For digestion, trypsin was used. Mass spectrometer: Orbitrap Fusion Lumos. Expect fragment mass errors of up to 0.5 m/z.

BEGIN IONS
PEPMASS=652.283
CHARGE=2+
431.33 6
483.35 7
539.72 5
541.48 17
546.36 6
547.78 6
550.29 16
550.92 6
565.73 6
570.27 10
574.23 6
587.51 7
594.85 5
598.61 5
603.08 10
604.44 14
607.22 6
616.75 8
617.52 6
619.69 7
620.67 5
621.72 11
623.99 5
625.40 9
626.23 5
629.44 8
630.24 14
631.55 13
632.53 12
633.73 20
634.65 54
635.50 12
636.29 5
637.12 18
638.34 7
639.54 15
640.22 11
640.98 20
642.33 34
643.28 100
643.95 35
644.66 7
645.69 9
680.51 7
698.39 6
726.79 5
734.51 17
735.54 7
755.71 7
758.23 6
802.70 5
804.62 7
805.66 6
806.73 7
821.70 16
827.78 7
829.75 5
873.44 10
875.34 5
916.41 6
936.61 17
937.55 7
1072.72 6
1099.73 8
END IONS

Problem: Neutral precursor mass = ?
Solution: Mass (neutral) 1302.551 Da, computed as (m/z − 1.00728) × 2.

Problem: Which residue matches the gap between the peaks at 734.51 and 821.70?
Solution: The spacing of 87.19 matches serine (S), whose residue mass is 87.03.

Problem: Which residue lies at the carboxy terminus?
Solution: Arginine (R).

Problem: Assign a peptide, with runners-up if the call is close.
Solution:
#1 GFYDSSTDQAGR [0.99]

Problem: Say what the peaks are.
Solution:
precursor-H2O^2: 643.28
y9: 936.61
y7: 734.51
y10^2: 550.29
y8: 821.70
b5: 570.27
b8: 873.44
y6-H2O or a6: 629.44
y10: 1099.73
y9+i: 937.55
y7+i: 735.54
b4: 483.35
y4: 431.33
b10: 1072.72
y5: 546.36